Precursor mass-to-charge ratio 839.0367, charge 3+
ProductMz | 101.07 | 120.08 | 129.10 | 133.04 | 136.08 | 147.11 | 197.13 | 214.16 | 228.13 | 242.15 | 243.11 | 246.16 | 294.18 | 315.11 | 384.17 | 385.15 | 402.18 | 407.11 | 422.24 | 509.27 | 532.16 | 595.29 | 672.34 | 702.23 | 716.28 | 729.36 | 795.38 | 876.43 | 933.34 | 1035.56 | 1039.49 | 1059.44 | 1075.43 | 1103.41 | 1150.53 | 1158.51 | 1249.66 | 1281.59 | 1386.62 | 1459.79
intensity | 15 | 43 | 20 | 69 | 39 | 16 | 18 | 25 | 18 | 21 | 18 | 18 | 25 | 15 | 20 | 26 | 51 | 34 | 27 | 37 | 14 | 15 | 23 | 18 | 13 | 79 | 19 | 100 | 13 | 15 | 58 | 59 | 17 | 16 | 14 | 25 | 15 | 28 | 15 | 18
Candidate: QLC(cam)PGC(cam)GC(cam)STLNQYFGYSGAFK (firm)
PTMs: carbamidomethylation on C3, carbamidomethylation on C6 and carbamidomethylation on C8 | Chemical formula: C109H159N29O34S3 | Calculated monoisotopic mass: 2514.0766 Da | Explained intensity: 75% | Bonds covered: 13 of 21 | Protein match: Serotransferrin (TF, P02787) | Position in protein: 191-212 | Taxon: Homo sapiens
Ion assignments:
147.11: y(1)
294.18: y(2)
422.24: y(4)
509.27: y(5)
672.34: y(6)
729.36: y(7)
876.43: y(8)
1039.49: y(9)
1281.59: y(11)
242.15: b(2)
402.18: b(3)
716.28: b(6)
933.34: b(8)
129.10: y(1)-18
1150.53: y(10)-17
384.17: b(3)-18
385.15: b(3)-17
1103.41: b(10)-18
101.07: a(1)
214.16: a(2)
228.13: LN internal
243.11: NQ internal
315.11: C(cam)PG internal
532.16: PGC(cam)GC(cam) internal
120.08: F immonium
133.04: C(cam) immonium
136.08: Y immonium

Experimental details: Organism: Homo sapiens. Sample conditions: material: stimulated saliva; extract: LysC and trypsin digest; method: nano-LC C18 reversed phase, Q Exactive HF, top12 DDA HCD. Spectra were acquired by HCD fragmentation.